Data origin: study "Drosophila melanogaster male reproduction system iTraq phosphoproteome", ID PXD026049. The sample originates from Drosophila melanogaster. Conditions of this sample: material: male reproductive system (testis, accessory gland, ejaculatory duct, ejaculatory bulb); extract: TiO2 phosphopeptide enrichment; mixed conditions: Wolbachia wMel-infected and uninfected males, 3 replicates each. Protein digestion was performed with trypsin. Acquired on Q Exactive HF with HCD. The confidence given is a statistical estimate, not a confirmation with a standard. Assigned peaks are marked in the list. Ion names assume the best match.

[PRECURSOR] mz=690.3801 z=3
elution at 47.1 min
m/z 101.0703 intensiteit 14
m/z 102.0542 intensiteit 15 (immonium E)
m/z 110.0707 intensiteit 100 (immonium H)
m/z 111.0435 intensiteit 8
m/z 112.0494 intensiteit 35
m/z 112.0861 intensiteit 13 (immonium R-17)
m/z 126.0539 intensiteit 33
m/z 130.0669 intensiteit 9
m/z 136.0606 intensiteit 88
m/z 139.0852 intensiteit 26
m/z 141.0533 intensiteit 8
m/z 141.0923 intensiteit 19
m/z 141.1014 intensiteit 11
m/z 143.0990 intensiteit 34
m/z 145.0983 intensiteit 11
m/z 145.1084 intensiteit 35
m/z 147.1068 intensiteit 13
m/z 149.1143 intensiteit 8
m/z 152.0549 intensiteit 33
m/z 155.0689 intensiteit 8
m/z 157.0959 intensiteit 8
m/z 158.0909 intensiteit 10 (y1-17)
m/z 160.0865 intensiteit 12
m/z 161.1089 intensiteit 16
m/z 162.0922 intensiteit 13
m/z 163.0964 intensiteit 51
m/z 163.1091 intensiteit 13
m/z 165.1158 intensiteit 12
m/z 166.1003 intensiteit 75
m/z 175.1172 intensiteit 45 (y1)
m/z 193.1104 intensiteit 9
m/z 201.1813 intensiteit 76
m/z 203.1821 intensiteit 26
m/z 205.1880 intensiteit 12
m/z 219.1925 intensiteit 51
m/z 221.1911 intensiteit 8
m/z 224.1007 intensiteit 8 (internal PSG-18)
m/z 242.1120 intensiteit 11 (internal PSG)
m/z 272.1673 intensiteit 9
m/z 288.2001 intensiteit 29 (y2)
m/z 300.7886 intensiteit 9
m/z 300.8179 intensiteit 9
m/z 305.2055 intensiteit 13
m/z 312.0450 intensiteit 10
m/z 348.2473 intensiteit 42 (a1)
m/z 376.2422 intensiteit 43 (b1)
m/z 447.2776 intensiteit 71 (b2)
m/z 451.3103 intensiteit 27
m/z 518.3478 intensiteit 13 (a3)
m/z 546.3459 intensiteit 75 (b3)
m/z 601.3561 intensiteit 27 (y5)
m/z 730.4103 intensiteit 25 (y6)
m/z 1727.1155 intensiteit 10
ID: [iTRAQ8plex]-AAVPSGASTGVHEALELR, 0.90
Modified residues: an iTRAQ 8-plex tag on the N-terminus
Molecular formula: C82[13C]7H149N26[15N]O29
Error: -1.7 ppm
Intensity explained: 38%
Protein match: Enolase (Eno, P15007)
Protein positions: 100-117
Neutral mass: 2068.118 Da